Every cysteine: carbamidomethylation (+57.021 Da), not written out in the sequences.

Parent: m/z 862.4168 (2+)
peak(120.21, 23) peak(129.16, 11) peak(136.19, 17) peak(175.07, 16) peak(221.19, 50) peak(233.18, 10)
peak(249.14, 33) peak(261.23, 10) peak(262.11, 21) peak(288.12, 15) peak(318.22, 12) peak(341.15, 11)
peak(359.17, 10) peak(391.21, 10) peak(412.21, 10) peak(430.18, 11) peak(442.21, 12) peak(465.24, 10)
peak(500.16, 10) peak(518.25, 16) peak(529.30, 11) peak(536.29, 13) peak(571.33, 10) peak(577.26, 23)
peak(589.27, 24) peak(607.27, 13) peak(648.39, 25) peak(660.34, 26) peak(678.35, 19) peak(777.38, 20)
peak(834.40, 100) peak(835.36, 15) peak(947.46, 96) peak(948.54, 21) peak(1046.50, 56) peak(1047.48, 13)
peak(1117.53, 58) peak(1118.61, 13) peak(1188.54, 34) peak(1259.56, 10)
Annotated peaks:
* 834.40 = y7
* 947.46 = y8
* 1117.53 = y10
* 1046.50 = y9
* 221.19 = a2
* 1188.54 = y11
* 249.14 = b2
* 660.34 = b7-H2O
* 648.39 = y5
* 589.27 = b6-H2O
* 577.26 = y4
* 120.21 = imm(F)
* 948.54 = y8 isotope
* 262.11 = y2
* 777.38 = y6 or b8
* 678.35 = b7
* 518.25 = b5-H2O
* 175.07 = y1
* 835.36 = y7 isotope
* 607.27 = b6
* 1047.48 = y9 isotope
* 1118.61 = y10 isotope
* 536.29 = b5
* 391.21 = y3
* 1259.56 = y12
* 465.24 = b4
Best hit: TFTDAAAVIGEAWESR
Reliability: 99%
Next best: nothing close
Theoretical neutral mass: 1722.8213 Da
Measured neutral mass: 1722.819 Da
Order not fixed by the main ion series: T1-F2, T3-D4, G10-E11

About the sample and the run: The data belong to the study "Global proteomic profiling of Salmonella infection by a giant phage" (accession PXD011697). Species of origin: Salmonella phage SPN3US. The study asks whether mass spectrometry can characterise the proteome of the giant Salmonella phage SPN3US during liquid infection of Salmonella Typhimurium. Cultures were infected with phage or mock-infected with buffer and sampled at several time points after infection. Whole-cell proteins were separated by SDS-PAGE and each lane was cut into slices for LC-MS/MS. The sample: material: cells; medium: M9CA medium with glucose. The enzyme used for digestion was trypsin. Tandem mass spectra were obtained on Orbitrap Fusion Lumos. Fragment tolerance: 0.5 m/z.